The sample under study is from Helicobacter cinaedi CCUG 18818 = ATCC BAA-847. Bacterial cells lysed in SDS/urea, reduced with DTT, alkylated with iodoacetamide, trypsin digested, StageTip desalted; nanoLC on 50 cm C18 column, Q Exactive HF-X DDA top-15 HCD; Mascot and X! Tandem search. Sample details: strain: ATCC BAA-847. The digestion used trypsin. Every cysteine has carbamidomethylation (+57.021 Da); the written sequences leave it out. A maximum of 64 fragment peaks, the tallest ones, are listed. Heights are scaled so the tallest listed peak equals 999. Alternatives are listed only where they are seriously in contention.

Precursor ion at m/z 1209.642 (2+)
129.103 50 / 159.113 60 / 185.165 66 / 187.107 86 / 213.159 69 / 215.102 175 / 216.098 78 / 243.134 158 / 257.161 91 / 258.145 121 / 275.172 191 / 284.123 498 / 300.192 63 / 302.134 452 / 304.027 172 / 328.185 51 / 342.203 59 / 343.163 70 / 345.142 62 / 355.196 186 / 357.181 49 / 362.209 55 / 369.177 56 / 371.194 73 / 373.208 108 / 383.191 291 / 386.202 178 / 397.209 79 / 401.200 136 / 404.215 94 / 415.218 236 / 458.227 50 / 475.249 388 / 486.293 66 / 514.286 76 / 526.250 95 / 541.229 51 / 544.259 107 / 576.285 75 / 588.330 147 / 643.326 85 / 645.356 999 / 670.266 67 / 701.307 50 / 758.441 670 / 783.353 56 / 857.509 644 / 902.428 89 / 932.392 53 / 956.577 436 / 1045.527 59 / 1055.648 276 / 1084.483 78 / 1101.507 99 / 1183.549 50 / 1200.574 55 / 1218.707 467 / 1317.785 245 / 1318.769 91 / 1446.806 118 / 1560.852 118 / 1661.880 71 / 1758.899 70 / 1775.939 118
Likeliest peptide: VDSVLENTNEVYVVVIGLAEQK
Match confidence: confident, 99%
Molecular formula: C107H176N26O37
Share of listed intensity explained: 85%
Bond coverage: 18 of 21
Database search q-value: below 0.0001
From protein: histidine kinase (cheA, A0AAI8QHY6)
Location: 564-585
Species: Helicobacter cinaedi
Measured neutral mass: 2417.269 Da
Residues whose order the peaks leave open: V1-D2, N7-T8, Q21-K22
Peak annotations: {"129.103": "y1-H2O", "185.165": "VL-CO internal", "187.107": "a2", "213.159": "VL internal", "215.102": "b2", "216.098": "NT internal", "243.134": "LE internal", "257.161": "y2-H2O", "258.145": "y2-NH3", "275.172": "y2", "284.123": "b3-H2O", "300.192": "SVL internal", "302.134": "b3", "342.203": "VLE internal", "343.163": "NEV internal", "345.142": "ENT internal", "362.209": "VYV internal", "371.194": "GLAE internal", "373.208": "a4", "383.191": "b4-H2O", "386.202": "y3-H2O", "401.200": "b4", "404.215": "y3", "415.218": "DSVL internal", "458.227": "y4-NH3", "475.249": "y4", "486.293": "a5", "514.286": "b5", "588.330": "y5", "643.326": "b6", "645.356": "y6", "758.441": "y7", "857.509": "y8", "956.577": "y9", "1055.648": "y10", "1084.483": "b10-NH3", "1101.507": "b10", "1183.549": "b11-NH3", "1200.574": "b11", "1218.707": "y11", "1317.785": "y12", "1446.806": "y13", "1560.852": "y14", "1758.899": "y16-NH3", "1775.939": "y16"}